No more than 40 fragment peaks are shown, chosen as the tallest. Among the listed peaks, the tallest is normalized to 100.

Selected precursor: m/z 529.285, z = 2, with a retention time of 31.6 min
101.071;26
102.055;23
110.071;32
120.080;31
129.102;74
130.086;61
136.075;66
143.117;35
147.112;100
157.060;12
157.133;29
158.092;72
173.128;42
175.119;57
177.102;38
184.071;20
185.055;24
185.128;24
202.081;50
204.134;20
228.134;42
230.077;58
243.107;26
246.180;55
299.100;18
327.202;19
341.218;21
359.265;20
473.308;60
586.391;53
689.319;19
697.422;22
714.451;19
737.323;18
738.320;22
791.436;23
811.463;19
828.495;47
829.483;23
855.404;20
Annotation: y1+ +K 147.112 | y2+ +V 246.180 | y3+ +L 359.265 | y4+ +N 473.308 | y5+ +L 586.391 | y6+ +Q 714.451 | y7+ +N 828.495 | b2+ +[+57.0215]-GD 230.077 | y1-H2O+ 129.102 | y1-NH3+ 130.086 | y6-NH3+ 697.422 | y7-NH3+ 811.463 | a2+ 202.081 | NLV internal 327.202 | LNL internal 341.218 | imm. Q 101.071
ID: [+57.0215]-GDNQLNLVK
How sure: 0.70
Precursor neutral mass: 1056.555 Da

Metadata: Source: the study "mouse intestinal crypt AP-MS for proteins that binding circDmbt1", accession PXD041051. Material from Mus musculus was analysed. The sample: material: intestinal crypt protein extract; treatment: circDmbt1 RNA probe pull-down; extract: biotin RNA probe pull-down eluate. The digesting enzyme was trypsin. Instrument: Q Exactive, HCD.